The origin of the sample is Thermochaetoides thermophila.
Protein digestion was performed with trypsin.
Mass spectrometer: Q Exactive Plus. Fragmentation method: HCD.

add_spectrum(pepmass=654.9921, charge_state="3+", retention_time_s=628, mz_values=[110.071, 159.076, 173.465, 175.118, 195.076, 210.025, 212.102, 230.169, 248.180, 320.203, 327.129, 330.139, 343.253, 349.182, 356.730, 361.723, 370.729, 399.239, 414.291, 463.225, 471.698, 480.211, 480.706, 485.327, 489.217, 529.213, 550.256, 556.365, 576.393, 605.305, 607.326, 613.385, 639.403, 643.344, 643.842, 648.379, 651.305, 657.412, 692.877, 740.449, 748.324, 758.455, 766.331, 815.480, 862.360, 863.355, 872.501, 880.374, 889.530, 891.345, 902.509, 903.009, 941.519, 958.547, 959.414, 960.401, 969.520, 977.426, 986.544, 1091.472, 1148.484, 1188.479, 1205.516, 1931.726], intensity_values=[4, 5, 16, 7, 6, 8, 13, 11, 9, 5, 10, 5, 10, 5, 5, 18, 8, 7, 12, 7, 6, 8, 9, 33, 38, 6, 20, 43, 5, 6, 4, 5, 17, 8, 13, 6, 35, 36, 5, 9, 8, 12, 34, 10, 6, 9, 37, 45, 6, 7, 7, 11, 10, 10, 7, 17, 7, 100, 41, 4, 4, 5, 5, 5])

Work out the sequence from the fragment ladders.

With m/z 654.9921 and charge 3+, the precursor has a neutral mass of 1961.954 Da.

Stepping through the y ions from the C-terminus, beginning from water plus a proton (19.018):
y1 175.118: +156.100 = R
y3 349.182: +174.064 = possibly S + S
y4 463.225: +114.043 = N
y5 550.256: +87.031 = S
y6 651.305: +101.049 = T
y7 766.331: +115.026 = D
y8 880.374: +114.043 = N
y9 977.426: +97.052 = P
y10 1091.472: +114.046 = N
y11 1148.484: +57.012 = G
y12 1205.516: +57.032 = G
The gap from the last y ion to the whole peptide (MH+) is 757.45, which corresponds to an unread stretch

b series | from N-terminus | start H+ (1.007):
b1 343.253: +342.246 = L/I with the terminal +229.16
b2 414.291: +71.038 = A
b3 485.327: +71.036 = A
b4 556.365: +71.038 = A
b5 657.412: +101.047 = T
b6 758.455: +101.043 = T
b7 815.480: +57.025 = G
b8 872.501: +57.021 = G
b9 986.544: +114.043 = N

Partial sequence: (+229.16)-LAAATTGGNPNDTSN[gap 174.064]R. I and L are not distinguished.

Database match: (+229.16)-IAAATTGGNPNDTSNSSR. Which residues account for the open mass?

SS weighs 174.064, for the gap of 174.064.
Its calculated mass is 1961.961 Da, and the precursor gives 1961.954.

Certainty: firm
Assignments: 977.426 [y(9)], 880.374 [y(8)], 556.365 [b(4)], 986.544 [b(9)], 489.217 [y(9)^2], 872.501 [b(8)], 657.412 [b(5)], 651.305 [y(6)], 766.331 [y(7)], 485.327 [b(3)], 550.256 [y(5)], 639.403 [b(5)-H2O], 960.401 [y(9)-NH3], 212.102 [int NP], 758.455 [b(6)], 414.291 [b(2)], 230.169 [whole tag], 958.547 [a(9)], 815.480 [b(7)], 327.129 [int PND], 343.253 [b(1)], 863.355 [y(8)-NH3], 740.449 [b(6)-H2O], 480.706 [y(9)-NH3^2], 480.211 [y(9)-H2O^2], 748.324 [y(7)-H2O], 463.225 [y(4)], 959.414 [y(9)-H2O], 969.520 [b(9)-NH3], 175.118 [y(1)], 862.360 [y(8)-H2O], 1188.479 [y(12)-NH3], 349.182 [y(3)], 330.139 [int TGGN], 159.076 [int TG], 1205.516 [y(12)], 1148.484 [y(11)], 1091.472 [y(10)]